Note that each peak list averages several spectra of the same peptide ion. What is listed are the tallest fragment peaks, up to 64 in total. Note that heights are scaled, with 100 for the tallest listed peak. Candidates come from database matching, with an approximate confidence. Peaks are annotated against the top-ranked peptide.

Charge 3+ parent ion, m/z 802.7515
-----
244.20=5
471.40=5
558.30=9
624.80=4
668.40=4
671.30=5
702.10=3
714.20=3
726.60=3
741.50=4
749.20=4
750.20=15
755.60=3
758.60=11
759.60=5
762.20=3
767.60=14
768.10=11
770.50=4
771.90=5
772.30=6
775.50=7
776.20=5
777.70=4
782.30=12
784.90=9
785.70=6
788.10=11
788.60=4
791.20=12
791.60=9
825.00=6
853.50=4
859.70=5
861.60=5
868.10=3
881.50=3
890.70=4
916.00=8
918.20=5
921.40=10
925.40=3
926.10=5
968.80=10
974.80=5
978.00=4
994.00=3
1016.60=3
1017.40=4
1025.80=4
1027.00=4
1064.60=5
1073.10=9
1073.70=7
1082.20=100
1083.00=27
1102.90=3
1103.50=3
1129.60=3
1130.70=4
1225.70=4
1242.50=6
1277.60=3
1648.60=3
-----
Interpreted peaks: {"244.20": "y2", "471.40": "y4", "558.30": "y5", "668.40": "b7-NH3", "671.30": "y6", "758.60": "y7", "759.60": "y7 13C", "772.30": "b8", "825.00": "b15^2+", "861.60": "y15^2+", "916.00": "b17-H2O^2+", "918.20": "y16^2+", "921.40": "y8", "968.80": "b18^2+", "974.80": "y17^2+", "1073.10": "b20-H2O^2+", "1082.20": "b20^2+", "1129.60": "b11", "1130.70": "b21^2+", "1242.50": "b12", "1277.60": "y11", "1648.60": "b15"}
Candidate: NSSGLLLSDELLDQYSISNIPK (99%)
Modified residues: none
Monoisotopic mass: 2405.2326 Da
Explained intensity: 47%

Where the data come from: Taxonomy: Schizosaccharomyces pombe. Fragmentation used: CID. Fragments were measured at unit resolution, so match them within 0.5 m/z.